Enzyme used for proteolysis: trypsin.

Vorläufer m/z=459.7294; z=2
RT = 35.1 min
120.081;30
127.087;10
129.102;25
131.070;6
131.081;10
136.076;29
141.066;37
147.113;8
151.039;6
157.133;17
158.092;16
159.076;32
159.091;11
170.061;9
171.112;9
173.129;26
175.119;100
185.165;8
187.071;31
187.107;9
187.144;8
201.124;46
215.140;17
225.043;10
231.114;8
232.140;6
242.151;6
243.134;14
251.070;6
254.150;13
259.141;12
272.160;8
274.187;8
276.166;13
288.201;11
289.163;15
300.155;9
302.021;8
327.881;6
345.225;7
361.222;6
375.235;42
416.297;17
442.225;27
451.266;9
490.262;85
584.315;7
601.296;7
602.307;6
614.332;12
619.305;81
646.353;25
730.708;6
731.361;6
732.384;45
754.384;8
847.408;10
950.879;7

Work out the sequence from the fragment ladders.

The neutral mass is 917.444 Da for the 2+ precursor at m/z 459.7294.

y series, C-terminal end first, starting from the mass of water plus a proton (19.018):
y1 175.119: +156.101 = R
y2 276.166: +101.047 = T
y3 375.235: +99.069 = V
y4 490.262: +115.027 = D
y5 619.305: +129.043 = E
y6 732.384: +113.079 = L/I
y7 847.408: +115.024 = D
The last y ion falls 71.04 short of MH+, which corresponds to A

b series, read from the N-terminus, starting from a proton (1.007):
b 187.071: +186.064 = a gap consistent with W, or A + D, or E + G
b 300.155: +113.084 = L/I

ADLEDVTR is the matched peptide, and its calculated mass is 917.445 Da. These steps cannot tell L from I.

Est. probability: 0.99
Peak annotations:
175.12  y1
276.17  y2
375.24  y3
490.26  y4
619.31  y5
732.38  y6
847.41  y7
187.07  b2
300.16  b3
158.09  y1-NH3
259.14  y2-NH3
601.30  y5-H2O
159.08  a2
272.16  a3
173.13  int. VT-CO
201.12  int. VT
215.14  int. LE-CO
243.13  int. LE